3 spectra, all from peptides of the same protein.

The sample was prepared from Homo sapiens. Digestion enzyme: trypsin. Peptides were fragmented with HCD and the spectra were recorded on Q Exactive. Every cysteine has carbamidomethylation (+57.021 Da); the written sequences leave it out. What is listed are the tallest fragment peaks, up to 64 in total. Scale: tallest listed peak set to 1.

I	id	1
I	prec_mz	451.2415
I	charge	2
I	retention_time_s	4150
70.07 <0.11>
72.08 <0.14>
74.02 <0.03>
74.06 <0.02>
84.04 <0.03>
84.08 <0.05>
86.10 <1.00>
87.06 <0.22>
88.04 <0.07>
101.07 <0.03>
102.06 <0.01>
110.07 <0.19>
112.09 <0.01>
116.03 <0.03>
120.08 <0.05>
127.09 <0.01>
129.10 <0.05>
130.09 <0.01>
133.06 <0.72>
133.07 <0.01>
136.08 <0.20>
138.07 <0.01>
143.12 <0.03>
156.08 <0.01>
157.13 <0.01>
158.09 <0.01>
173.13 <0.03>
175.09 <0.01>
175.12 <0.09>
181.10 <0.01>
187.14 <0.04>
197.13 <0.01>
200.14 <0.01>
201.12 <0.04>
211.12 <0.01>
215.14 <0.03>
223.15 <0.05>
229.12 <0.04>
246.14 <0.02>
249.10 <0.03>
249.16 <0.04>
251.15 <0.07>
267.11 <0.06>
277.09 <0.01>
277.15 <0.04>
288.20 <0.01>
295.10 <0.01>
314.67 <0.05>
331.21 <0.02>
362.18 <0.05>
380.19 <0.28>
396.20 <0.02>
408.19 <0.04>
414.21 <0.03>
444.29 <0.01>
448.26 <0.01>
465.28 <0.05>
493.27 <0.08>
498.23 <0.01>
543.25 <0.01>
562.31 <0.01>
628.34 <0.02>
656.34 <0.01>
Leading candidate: LEHLYLN
Match probability: 85%
Lower-ranked matches: none
What each peak is:
- Imm-L/I, 86.10
- y_1, 133.06
- b_3, 380.19
- Imm-N, 87.06
- Imm-Y, 136.08
- Imm-H, 110.07
- b_4, 493.27
- internal HL, 251.15
- internal EH, 267.11
- internal HL-28, 223.15
- a_4, 465.28
- b_3-18, 362.18
- y_2-17, 229.12
- internal LY, 277.15
- internal LY-28, 249.16
- a_2, 215.14
- Imm-E-18, 84.04
- internal EH-18, 249.10
- y_1-17, 116.03
- internal HLY, 414.21
- a_5, 628.34
- y_2, 246.14
- Imm-E, 102.06
- internal EHLY, 543.25
- b_5, 656.34

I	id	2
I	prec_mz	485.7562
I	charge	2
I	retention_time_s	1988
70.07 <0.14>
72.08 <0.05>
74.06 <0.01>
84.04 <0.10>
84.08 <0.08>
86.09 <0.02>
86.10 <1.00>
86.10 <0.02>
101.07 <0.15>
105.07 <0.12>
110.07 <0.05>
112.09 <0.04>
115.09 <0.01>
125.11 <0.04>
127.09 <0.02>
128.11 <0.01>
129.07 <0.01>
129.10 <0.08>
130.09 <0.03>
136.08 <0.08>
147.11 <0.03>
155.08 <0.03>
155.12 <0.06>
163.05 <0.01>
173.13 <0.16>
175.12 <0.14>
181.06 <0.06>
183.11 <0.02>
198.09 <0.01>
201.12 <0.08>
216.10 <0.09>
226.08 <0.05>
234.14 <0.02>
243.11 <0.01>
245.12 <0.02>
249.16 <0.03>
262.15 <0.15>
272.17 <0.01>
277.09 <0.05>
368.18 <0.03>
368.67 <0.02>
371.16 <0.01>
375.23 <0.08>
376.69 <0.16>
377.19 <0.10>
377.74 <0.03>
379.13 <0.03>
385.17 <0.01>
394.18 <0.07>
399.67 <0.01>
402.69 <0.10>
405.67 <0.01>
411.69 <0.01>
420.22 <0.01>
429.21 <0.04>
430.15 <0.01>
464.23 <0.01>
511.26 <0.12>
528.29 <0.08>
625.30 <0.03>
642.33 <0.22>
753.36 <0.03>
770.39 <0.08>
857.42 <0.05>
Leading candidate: LSQNH[Oxidation]ISR
Match probability: 90%
Lower-ranked matches: none
What each peak is:
- Imm-L/I, 86.10
- y_5, 642.33
- y_6-18(2+), 376.69
- a_2, 173.13
- Imm-Q, 101.07
- y_2, 262.15
- y_1, 175.12
- y_4-17, 511.26
- Imm-Q-17, 84.04
- y_6-17(2+), 377.19
- internal SQ, 216.10
- y_3, 375.23
- y_4, 528.29
- y_6, 770.39
- b_2, 201.12
- Imm-H, 110.07
- y_7, 857.42
- Imm-R-17, 112.09
- y_7(2+), 429.21
- y_5-17, 625.30
- y_6-17, 753.36
- y_2-17, 245.12
- b_2-18, 183.11
- internal SQ-18, 198.09
- internal QN, 243.11

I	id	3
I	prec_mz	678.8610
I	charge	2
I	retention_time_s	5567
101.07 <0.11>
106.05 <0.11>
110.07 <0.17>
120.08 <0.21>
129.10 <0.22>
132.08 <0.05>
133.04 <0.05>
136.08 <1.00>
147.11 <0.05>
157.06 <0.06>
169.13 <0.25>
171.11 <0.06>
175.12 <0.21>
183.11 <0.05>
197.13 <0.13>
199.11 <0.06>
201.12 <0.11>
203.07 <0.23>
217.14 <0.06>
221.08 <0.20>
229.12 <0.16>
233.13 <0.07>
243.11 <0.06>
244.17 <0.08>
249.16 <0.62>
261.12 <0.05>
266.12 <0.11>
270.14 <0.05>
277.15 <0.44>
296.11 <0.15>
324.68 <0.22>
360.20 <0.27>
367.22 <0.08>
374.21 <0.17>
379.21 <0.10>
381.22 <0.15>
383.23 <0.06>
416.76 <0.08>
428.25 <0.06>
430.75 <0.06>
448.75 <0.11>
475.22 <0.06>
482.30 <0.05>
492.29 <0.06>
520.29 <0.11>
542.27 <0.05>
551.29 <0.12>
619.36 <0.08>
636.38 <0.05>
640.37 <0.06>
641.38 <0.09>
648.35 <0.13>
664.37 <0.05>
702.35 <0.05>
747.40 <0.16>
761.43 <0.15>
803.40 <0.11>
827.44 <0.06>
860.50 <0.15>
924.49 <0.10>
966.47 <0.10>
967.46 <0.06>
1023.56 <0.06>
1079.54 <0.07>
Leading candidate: VPTAIHQLYLDS
Match probability: 99%
Lower-ranked matches: none
What each peak is:
- Imm-Y, 136.08
- a_2, 169.13
- y_2-18, 203.07
- y_2, 221.08
- b_7(2+), 374.21
- Imm-H, 110.07
- b_7, 747.40
- b_8, 860.50
- internal PTAIHQ, 648.35
- b_2, 197.13
- y_1, 106.05
- Imm-Q, 101.07
- internal PTAIH, 520.29
- internal IHQ, 379.21
- b_6, 619.36
- b_9, 1023.56
- internal IHQL, 492.29
- internal PTAI, 383.23
- b_8(2+), 430.75
- internal HQLY, 542.27
- b_5, 482.30
- internal PTA, 270.14

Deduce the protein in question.
Prolargin (PRELP, P51888).

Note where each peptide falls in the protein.
LSQNHISR (178-185), VPTAIHQLYLDS (240-251), LEHLYLN (313-319).

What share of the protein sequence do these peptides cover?
7% of the protein: 27 of 382 residues.